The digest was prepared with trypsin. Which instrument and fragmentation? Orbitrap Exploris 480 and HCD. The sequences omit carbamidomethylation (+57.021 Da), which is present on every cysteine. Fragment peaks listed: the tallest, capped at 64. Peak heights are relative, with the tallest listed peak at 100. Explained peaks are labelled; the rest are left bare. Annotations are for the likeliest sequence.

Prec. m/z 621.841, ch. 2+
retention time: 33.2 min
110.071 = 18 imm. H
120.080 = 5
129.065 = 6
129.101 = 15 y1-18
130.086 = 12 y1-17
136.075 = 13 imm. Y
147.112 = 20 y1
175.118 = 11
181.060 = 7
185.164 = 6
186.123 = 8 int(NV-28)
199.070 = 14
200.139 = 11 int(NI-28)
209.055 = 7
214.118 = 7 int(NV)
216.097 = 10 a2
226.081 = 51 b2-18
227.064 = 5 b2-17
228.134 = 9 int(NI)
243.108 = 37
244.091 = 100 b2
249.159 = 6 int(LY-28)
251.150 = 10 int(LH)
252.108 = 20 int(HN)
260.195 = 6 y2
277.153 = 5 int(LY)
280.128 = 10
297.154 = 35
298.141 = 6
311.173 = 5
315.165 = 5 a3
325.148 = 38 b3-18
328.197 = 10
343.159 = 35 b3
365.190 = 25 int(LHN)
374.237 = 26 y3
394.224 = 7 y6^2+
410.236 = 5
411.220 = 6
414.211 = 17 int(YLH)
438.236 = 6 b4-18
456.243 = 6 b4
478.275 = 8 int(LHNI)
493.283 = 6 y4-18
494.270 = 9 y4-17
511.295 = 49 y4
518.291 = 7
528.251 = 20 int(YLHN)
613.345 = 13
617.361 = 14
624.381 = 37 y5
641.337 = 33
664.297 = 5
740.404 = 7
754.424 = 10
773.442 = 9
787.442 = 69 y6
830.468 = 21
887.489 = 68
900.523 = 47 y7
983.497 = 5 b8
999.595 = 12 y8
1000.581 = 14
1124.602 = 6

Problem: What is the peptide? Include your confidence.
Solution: ENVLYLHNIK [0.99]
Likely also present: AGNLGGGVVTIER, charge 2, m/z 621.84; its peaks: b2 129.065, y1 175.118, b3 243.108, y4 518.291, y5 617.361, y7 773.442, y8 830.468, y9 887.489